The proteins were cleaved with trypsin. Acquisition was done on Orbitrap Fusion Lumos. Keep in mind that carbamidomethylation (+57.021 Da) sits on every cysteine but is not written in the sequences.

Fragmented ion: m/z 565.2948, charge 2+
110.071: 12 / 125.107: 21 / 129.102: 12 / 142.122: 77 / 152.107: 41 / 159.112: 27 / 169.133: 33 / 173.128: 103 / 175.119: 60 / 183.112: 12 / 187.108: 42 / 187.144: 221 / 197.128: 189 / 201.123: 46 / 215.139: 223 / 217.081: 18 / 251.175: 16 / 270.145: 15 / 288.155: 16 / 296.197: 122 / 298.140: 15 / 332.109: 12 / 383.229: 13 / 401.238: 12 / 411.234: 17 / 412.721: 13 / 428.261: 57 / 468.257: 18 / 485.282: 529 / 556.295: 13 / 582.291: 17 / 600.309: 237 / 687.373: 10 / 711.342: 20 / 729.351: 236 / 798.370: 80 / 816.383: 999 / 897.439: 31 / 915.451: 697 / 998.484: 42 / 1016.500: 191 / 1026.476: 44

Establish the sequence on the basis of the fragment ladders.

The precursor has m/z 565.2948 and charge 2+, which gives a neutral mass of 1128.575 Da.

Here is the y series, read from the C-terminus and starting from water plus a proton (19.018):
y1 175.119: +156.101 = R
y(n) 428.261: +253.142 = tentatively P + R, order unknown
y(n) 485.282: +57.021 = G
y(n) 600.309: +115.027 = D
y(n) 729.351: +129.042 = E
y(n) 816.383: +87.032 = S
y(n) 915.451: +99.068 = V
y(n) 1016.500: +101.049 = T
Intact peptide (MH+) less the final y ion: 113.08 = L/I

b-ion ladder, read starting at the N-terminus, from a single proton (1.007):
b2 215.139: +214.132 = tentatively L/I + T, order unknown
b(n) 401.238: +186.099 = tentatively W, or S + V, order unknown

Reading, N- to C-terminus: LTVSEDG{253.142}R (unresolved stretches are given as masses). Leu and Ile weigh the same, so both are written L.

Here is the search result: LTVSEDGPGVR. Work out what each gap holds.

Gap 253.142 -> PGV (253.143)
Total: 1128.578 Da calculated, 1128.575 Da from the precursor.

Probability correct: 0.99
Interpreted peaks:
| m/z | ion |
|---|---|
| 175.12 | y1 |
| 428.26 | y4 |
| 485.28 | y5 |
| 600.31 | y6 |
| 729.35 | y7 |
| 816.38 | y8 |
| 915.45 | y9 |
| 1016.50 | y10 |
| 215.14 | b2 |
| 401.24 | b4 |
| 411.23 | y4-17 |
| 468.26 | y5-17 |
| 711.34 | y7-18 |
| 798.37 | y8-18 |
| 897.44 | y9-18 |
| 998.48 | y10-18 |
| 197.13 | b2-18 |
| 296.20 | b3-18 |
| 383.23 | b4-18 |
| 187.14 | a2 |
| 556.30 | precursor-18^2 |
| 159.11 | int VS-28 |
| 173.13 | int TV-28 |
| 183.11 | int TV-18 |
| 187.11 | int VS |
| 201.12 | int TV |
| 217.08 | int SE |
| 270.15 | int TVS-18 |
| 288.16 | int TVS |
| 332.11 | int SED |